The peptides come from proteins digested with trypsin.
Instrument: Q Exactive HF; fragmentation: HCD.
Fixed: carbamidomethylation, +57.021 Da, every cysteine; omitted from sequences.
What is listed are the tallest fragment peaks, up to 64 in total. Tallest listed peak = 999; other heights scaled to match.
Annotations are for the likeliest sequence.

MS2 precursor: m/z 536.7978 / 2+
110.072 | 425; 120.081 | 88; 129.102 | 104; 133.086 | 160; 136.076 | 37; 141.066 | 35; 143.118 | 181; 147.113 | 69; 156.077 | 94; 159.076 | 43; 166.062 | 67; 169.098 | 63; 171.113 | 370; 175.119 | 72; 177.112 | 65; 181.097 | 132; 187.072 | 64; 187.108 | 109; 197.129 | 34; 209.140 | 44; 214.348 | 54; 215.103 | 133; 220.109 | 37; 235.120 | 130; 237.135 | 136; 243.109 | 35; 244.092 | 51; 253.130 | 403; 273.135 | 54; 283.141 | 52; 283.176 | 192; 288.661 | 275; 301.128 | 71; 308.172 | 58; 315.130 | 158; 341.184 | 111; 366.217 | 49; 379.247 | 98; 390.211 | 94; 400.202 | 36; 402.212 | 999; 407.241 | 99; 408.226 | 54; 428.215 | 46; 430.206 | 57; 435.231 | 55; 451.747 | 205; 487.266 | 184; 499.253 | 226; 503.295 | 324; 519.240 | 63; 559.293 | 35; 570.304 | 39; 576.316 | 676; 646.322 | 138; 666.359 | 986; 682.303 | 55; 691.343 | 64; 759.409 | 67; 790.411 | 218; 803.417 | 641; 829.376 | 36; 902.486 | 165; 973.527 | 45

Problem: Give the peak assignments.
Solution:
y1+ +R 175.119
y3+ +NT 390.211
y4+ +L 503.295
y5+ +Y 666.359
y6+ +H 803.417
y6++ 402.212
y7+ +V 902.486
y7++ 451.747
y8+ +A 973.527
y8++ 487.266
b2+ +VA 171.113
b4+ +VH 407.241
b5+ +Y 570.304
a2+ 143.118
a4+ 379.247
internal VH-CO 209.140
internal VH 237.135
internal HY-CO 273.135
internal HY 301.128
internal AVH 308.172
immonium H 110.072
immonium Y 136.076

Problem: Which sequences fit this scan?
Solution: VAVHYLNTR
Match confidence: very strong
Alternatives: none found